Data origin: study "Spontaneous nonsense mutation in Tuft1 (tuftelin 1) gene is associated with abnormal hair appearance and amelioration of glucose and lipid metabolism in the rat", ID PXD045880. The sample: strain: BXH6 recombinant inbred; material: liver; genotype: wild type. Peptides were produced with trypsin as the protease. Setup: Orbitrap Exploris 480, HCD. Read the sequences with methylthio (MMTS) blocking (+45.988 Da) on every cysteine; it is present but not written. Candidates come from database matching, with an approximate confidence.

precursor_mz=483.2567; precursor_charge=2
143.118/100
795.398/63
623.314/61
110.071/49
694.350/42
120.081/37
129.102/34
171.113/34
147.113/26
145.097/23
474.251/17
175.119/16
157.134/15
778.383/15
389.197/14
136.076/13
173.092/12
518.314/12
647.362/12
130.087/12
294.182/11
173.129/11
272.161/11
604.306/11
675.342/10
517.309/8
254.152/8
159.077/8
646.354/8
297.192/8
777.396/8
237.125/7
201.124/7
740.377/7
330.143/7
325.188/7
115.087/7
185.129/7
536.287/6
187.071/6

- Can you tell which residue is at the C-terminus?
  K (lysine).

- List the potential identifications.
  GLTASNQFK
Estimated confidence: very strong, 99%

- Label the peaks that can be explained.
  imm. F: 120.081
y1-H2O: 129.102
y1-NH3: 130.087
a2: 143.118
int TA-CO: 145.097
y1: 147.113
int AS: 159.077
b2: 171.113
int TA: 173.092
b3-H2O: 254.152
b3: 272.161
y2: 294.182
b4-H2O: 325.188
int SNQ: 330.143
y7-H2O++: 389.197
precursor-H2O++: 474.251
y4: 536.287
y5: 623.314
y6: 694.350
y7-H2O: 777.396
y7: 795.398